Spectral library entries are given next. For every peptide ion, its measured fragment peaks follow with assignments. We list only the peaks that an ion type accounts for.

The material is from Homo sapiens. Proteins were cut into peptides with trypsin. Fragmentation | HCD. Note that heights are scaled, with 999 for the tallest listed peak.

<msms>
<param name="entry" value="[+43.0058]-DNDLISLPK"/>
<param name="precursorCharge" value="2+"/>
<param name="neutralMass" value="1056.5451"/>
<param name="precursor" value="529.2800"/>
<mz_array>84.081 86.097 87.056 88.040 129.102 130.086 131.045 147.113 159.040 226.155 230.078 244.166 357.249 388.107 444.281 557.366 670.453</mz_array>
<intensity_array>203 765 143 201 248 59 183 240 199 177 223 999 57 276 231 223 47</intensity_array>
<annotation>"imm K-NH3" "imm L/I" "imm N" "imm D" "y_1-H2O" "y_1-NH3" "a_1" "y_1" "b_1" "y_2-H2O" "ND internal" "y_2" "y_3" "b_3" "y_4" "y_5" "y_6"</annotation>
</msms>
Est. probability: 0.99

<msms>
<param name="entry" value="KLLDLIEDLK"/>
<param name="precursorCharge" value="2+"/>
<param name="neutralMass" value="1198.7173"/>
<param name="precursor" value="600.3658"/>
<mz_array>84.081 86.097 101.107 129.102 130.086 147.112 224.174 242.186 243.132 260.196 342.201 355.269 358.158 375.223 455.284 470.296 504.263 583.378 591.852 617.346 696.460 730.437 845.462 940.533 958.542 1071.629</mz_array>
<intensity_array>773 563 55 999 141 240 52 124 25 409 118 50 24 50 24 62 67 41 71 54 52 98 127 239 313 155</intensity_array>
<annotation>"imm K-NH3" "imm L/I" "a_1" "y_1-H2O" "y_1-NH3" "y_1" "b_2-H2O" "b_2" "IE internal" "y_2" "LLD internal" "b_3" "IED internal" "y_3" "LLDL internal" "b_4" "y_4" "b_5" "parent-NH3^2+" "y_5" "b_6" "y_6" "y_7" "b_8" "y_8" "y_9"</annotation>
</msms>
Est. probability: 0.99

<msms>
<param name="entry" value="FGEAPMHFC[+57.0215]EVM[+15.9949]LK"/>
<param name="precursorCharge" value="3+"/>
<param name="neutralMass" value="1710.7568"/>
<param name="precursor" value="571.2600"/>
<mz_array>120.081 129.102 130.086 147.112 177.102 187.070 205.097 258.108 260.196 334.139 508.254 540.256 622.300 654.299 657.817 689.817 745.336 750.845 751.352 782.850 783.350 795.379 878.441 942.440 1015.494 1079.490</mz_array>
<intensity_array>999 102 45 79 104 66 169 41 82 60 75 86 100 140 46 97 46 68 77 114 122 35 41 79 41 36</intensity_array>
<annotation>"imm F" "y_1-H2O" "y_1-NH3" "y_1" "a_2" "GE internal" "b_2" "GEA internal" "y_2" "b_3" "y_8-CH4SO^2+" "y_8^2+" "y_10-CH4SO^2+" "y_10^2+" "y_11-CH4SO^2+" "y_11^2+" "y_12-H2O^2+" "y_13-CH4SO^2+" "y_13-CH4SO^2+ 13C" "y_13^2+" "y_13^2+ 13C" "y_6" "y_7-CH4SO" "y_7" "y_8-CH4SO" "y_8"</annotation>
</msms>
Est. probability: 0.99